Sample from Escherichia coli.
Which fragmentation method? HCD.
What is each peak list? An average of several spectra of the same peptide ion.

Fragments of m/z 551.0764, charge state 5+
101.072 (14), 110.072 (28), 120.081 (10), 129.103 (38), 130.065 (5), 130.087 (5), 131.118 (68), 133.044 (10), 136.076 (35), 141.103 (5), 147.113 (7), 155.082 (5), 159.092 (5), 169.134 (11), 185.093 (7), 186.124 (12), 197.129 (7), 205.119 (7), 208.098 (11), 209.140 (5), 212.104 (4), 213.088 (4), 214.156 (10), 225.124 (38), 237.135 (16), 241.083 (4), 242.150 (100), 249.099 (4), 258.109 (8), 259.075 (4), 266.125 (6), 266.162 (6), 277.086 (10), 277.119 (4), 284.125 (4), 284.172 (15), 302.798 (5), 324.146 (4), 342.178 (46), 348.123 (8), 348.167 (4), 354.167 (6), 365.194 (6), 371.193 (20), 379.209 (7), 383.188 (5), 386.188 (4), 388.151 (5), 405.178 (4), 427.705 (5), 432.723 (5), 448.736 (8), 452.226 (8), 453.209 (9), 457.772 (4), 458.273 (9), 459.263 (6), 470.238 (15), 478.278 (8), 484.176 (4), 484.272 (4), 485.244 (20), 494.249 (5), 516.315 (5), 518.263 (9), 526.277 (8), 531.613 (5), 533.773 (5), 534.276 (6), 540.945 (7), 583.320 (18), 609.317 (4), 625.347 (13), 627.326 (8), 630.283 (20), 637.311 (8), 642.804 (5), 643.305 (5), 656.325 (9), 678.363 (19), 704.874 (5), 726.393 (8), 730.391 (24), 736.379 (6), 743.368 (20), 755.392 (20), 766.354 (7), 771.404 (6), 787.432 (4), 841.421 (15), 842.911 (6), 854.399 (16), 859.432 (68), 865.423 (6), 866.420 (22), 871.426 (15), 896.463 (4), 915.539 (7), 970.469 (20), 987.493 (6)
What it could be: {"M[+15.9949]EAAGKPTNKPNLVC[+57.0215]GPVQIC[+57.0215]WHK": "99%"}
PTMs: oxidation on M1, carbamidomethylation on C15 and carbamidomethylation on C21 | Elemental formula: C119H191N35O34S3 | Calculated mass: 2750.3455 Da | Backbone bonds with an ion: 9 of 23
Identified fragments: 129.103 (y1-H2O+); 110.072 (imm(H)); 743.368 (y5+); 630.283 (y4+); 284.172 (y2+); 871.426 (y6+); 101.072 (imm(Q)); 133.044 (imm(C(cam))); 277.086 (b2+); 348.123 (b3+); 147.113 (y1+); 534.276 (y8++); 842.911 (b16++); 266.162 (y2-H2O+); 643.305 (y10++ 13C); 130.087 (y1-NH3+); 642.804 (y10++); 427.705 (y6-NH3++); 159.092 (imm(W)); 213.088 (b2-CH4SO+); 259.075 (b2-H2O+); 284.125 (b3-CH4SO+)